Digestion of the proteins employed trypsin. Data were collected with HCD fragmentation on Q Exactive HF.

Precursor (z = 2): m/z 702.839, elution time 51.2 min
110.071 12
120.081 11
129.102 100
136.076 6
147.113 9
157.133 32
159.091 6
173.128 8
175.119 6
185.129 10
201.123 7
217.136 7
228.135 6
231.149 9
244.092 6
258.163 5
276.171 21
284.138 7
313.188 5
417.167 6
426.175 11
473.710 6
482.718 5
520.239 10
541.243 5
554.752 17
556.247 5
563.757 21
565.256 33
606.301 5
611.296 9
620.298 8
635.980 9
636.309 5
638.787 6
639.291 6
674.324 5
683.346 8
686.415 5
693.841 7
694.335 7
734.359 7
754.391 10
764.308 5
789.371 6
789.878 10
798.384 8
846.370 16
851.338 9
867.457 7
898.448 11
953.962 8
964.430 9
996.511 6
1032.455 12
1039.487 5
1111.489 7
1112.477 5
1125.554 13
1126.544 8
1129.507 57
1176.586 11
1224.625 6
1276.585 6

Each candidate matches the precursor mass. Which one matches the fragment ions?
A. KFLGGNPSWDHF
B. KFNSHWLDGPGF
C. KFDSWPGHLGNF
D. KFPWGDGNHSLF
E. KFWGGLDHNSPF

(D)

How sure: confident
Ion assignments: Imm-H = 110.071, Imm-F = 120.081, Imm-W = 159.091, int SL-CO = 173.128, int SL = 201.123, b2-H2O = 258.163, b2 = 276.171, int PW = 284.138, b9++ = 520.239, b10-H2O++ = 554.752, y10-H2O++ = 556.247, b10++ = 563.757, y10++ = 565.256, b11-H2O++ = 611.296, b11++ = 620.298, y11++ = 638.787, y11++ M+1 = 639.291, y6 = 674.324, precursor-H2O++ = 693.841, precursor-NH3++ = 694.335, y8 = 846.370, y9 = 1032.455, b9 = 1039.487, y10-H2O = 1111.489, y10-NH3 = 1112.477, y10 = 1129.507, y11 = 1276.585